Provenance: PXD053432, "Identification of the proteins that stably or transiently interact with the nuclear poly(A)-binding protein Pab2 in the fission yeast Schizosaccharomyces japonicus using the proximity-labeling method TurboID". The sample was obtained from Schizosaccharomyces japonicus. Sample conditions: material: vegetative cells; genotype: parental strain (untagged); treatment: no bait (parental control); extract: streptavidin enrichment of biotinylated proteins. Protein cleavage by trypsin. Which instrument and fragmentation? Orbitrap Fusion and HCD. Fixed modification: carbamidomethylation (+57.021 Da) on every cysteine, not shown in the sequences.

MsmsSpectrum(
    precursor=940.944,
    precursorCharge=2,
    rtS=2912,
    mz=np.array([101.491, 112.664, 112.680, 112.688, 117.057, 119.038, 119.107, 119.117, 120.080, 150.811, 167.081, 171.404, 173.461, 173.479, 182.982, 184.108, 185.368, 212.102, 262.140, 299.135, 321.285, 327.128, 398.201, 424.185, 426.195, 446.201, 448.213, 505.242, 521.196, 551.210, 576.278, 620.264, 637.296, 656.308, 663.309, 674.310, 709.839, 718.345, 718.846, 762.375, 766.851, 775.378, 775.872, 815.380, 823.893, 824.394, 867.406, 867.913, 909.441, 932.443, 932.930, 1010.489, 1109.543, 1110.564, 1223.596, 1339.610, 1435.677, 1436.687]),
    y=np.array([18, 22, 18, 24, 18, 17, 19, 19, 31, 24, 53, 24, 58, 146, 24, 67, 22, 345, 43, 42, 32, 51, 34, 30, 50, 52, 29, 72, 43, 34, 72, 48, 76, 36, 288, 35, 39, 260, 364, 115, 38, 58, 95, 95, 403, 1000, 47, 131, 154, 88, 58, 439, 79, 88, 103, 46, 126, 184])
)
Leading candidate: FSPNPDNVTFVSAGWDK (prob. 99%)
Chemical formula: C86H121N21O27
Theoretical neutral mass: 1879.8741 Da
Share of listed intensity explained: 63%
Bonds covered: 14 of 16
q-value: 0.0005
Species: Schizosaccharomyces japonicus
Fragment ions:
ion	m/z
y9	1010.489
y15++	823.893
y13++ isotope	718.846
internal-PN	212.102
y6	663.309
y13++	718.345
y13 isotope	1436.687
y8	909.441
y13	1435.677
y7	762.375
y11	1223.596
y15-NH3++	815.380
precursor-NH3++	932.443
y10	1109.543
y5	576.278
y4	505.242
internal-PN-CO	184.108
y14++	775.378
b4	446.201
internal-NPD	327.128
internal-PDNV	426.195
y16++	867.406
y2	262.140
internal-SPN	299.135
y13-NH3++	709.839
y14-NH3++	766.851
internal-PDNVTF	674.310
Imm-F	120.080
y3	448.213